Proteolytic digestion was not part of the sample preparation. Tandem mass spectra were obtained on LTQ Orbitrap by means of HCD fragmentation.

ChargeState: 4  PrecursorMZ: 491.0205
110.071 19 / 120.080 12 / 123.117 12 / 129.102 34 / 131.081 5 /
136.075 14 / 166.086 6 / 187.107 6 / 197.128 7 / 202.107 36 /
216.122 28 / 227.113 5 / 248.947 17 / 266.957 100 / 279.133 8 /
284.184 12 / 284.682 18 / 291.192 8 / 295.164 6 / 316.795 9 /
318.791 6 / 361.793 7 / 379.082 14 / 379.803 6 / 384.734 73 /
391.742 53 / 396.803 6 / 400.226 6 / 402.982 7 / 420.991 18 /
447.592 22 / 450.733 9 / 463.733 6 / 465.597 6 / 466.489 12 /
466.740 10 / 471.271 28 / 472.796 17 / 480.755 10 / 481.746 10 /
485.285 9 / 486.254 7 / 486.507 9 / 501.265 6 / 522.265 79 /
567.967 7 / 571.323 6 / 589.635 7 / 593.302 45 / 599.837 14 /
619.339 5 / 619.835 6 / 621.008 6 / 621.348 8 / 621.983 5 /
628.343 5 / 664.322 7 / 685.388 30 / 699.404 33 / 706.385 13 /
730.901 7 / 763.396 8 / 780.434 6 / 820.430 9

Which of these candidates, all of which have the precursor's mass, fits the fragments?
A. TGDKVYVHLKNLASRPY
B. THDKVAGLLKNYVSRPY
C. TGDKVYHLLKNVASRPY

Pick A, TGDKVYVHLKNLASRPY. b and y ions that find a matching peak: 15 for A, 2 for B and 7 for C.

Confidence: 0.99
Labelled peaks:
y2: 279.13
y4: 522.27
y5: 593.30
y6: 706.39
y7: 820.43
y10^2: 599.84
y10^3: 400.23
y12^2: 730.90
y13^2: 780.43
b5: 501.27
b6: 664.32
b7: 763.40
b8^2: 450.73
b10^2: 571.32
b11^2: 628.34
b11-H2O^2: 619.34
a2: 131.08
immonium H: 110.07
immonium Y: 136.08
b11-H2O^2 13C: 619.84